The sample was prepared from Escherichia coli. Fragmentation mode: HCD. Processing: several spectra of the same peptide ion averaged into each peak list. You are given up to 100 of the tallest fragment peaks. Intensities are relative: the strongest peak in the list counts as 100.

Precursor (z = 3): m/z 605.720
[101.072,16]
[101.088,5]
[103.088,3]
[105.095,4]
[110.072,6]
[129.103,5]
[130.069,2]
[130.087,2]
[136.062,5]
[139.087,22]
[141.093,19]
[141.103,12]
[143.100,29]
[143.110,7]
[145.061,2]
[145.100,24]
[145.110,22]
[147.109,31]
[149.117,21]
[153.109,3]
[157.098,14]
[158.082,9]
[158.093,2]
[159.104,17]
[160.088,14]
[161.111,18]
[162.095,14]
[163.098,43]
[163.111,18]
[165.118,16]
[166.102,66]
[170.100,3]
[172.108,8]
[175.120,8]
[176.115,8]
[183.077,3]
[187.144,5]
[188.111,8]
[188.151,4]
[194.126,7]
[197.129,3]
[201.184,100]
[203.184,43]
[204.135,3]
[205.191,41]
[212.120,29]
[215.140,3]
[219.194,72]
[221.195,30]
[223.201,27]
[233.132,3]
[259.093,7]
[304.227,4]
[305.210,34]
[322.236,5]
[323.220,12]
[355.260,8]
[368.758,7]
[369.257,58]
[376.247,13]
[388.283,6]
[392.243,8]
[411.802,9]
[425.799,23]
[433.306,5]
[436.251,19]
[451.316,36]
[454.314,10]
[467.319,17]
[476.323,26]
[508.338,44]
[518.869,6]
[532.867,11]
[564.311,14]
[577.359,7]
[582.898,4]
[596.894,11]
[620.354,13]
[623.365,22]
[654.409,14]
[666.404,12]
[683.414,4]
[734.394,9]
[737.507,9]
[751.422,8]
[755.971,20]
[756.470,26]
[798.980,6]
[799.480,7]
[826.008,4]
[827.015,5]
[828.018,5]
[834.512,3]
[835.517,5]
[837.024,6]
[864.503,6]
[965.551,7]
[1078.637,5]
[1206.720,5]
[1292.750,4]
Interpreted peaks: y1 451.316, y2 508.338, y3 623.365, y4 751.422, y5 864.503, y6 965.551, y7 1078.637, b1 737.507, b1^2+ 369.257, b2^2+ 425.799, b3^2+ 476.323, b4^2+ 532.867, b5^2+ 596.894, b6^2+ 654.409, y1-18 433.306, y4-17 734.394, b3-18^2+ 467.319, imm Q 101.072, cleaved tag 305.210
Likeliest peptide: (itraq8)-K(itraq8)ITLQN(deam)GK(itraq8)
Reliability: near certain, 99%
Calculated monoisotopic mass: 1814.1394 Da; Explained intensity: 24%; Backbone bonds with an ion: 7 of 7